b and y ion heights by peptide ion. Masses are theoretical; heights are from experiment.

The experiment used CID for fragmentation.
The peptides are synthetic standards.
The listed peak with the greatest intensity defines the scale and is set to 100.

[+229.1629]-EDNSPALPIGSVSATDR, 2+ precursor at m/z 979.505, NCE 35
359.213/13 b1
474.240/61 b2
549.263/4 y5
588.283/22 b3
648.331/9 y6
675.315/39 b4
735.363/9 y7
742.889/4 y15++
792.385/13 y8
843.405/39 b6
905.469/4 y9
956.489/100 b7
1002.521/83 y10
1053.541/9 b8
1115.605/17 y11
1166.625/13 b9
1186.643/9 y12
1283.695/39 y13
1310.679/9 b11
1370.727/13 y14
1409.747/9 b12
1484.770/61 y15
1496.779/4 b13
1599.797/9 y16
1783.891/17 b16

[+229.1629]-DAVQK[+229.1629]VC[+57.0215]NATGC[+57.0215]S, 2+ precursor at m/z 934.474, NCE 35
345.197/36 b1
416.234/30 b2
424.150/2 y4
515.303/40 b3
550.347/17 b6++
609.230/2 y6
613.297/1 y9++
630.363/15 b7++
643.361/15 b4
677.326/2 y10++
687.384/58 b8++
722.903/61 b9++
726.860/1 y11++
762.379/3 y12++
769.260/8 y7
773.427/62 b10++
801.937/26 b11++
868.329/49 y8
881.953/100 b12++
1000.619/20 b5
1099.688/27 b6
1225.587/14 y9
1259.718/7 b7
1353.645/11 y10
1373.761/6 b8
1444.798/4 b9
1452.714/6 y11
1523.751/17 y12
1602.867/1 b11

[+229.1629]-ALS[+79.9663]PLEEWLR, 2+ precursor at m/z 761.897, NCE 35
288.203/1 y2
301.207/8 b1
414.291/7 b2
474.282/12 y3
555.255/11 y8++
581.290/2 b3
603.325/21 y4
732.367/7 y5
791.427/3 b5
920.469/10 b6
942.504/100 y7
1049.512/7 b7
1109.503/3 y8
1222.587/2 y9
1235.591/2 b8
1348.675/3 b9

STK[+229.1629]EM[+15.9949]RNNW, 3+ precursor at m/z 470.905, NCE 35
189.087/5 b2
205.097/10 y1
273.676/1 b3++
319.140/4 y2
338.197/5 b4++
368.663/3 y5++
411.715/9 b5++
433.183/12 y3
489.766/6 b6++
546.345/17 b3
589.284/13 y4
603.809/100 b8++
611.814/29 y7++
662.337/2 y8++
675.387/3 b4
736.320/7 y5
865.362/3 y6

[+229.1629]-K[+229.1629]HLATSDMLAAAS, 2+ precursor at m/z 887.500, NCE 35
587.428/3 b1
606.361/22 b7++
671.881/25 b8++
724.487/2 b2
728.423/48 b9++
763.942/81 b10++
765.345/2 y8
799.460/100 b11++
834.979/80 b12++
837.571/3 b3
908.608/2 b4
1009.656/1 b5
1211.715/3 b7